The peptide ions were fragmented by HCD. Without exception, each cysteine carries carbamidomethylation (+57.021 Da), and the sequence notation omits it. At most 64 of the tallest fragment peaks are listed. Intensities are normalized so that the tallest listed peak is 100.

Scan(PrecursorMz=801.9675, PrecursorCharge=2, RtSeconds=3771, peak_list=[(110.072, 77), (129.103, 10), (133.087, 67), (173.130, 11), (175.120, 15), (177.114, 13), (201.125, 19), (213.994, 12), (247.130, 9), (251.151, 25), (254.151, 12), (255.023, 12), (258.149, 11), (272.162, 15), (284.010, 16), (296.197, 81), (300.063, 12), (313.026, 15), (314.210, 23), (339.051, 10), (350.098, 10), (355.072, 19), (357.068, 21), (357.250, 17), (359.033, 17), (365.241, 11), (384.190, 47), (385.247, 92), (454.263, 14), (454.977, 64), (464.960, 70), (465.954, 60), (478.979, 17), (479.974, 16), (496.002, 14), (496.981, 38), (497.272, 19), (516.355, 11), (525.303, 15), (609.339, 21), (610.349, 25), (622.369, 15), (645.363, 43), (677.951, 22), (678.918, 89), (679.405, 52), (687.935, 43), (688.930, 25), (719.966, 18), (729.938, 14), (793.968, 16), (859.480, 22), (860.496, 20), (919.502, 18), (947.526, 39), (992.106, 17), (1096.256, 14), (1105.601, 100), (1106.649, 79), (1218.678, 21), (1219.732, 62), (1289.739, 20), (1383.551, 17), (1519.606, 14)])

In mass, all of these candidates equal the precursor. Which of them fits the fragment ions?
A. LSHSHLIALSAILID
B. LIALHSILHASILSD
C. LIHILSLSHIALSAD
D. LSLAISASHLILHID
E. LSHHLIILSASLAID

Candidate D.

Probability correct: 99%
Labelled peaks:
- 110.072: imm(H)
- 173.130: a2
- 201.125: b2
- 247.130: y2
- 251.151: int(HL)
- 254.151: int(SLA-H2O)
- 272.162: int(SLA)
- 296.197: b3-H2O
- 314.210: b3
- 357.250: a4
- 384.190: y3
- 385.247: b4
- 497.272: y4
- 610.349: y5
- 645.363: y12++
- 860.496: y7
- 947.526: y8
- 1105.601: y10
- 1106.649: b11
- 1218.678: y11
- 1219.732: b12
- 1289.739: y12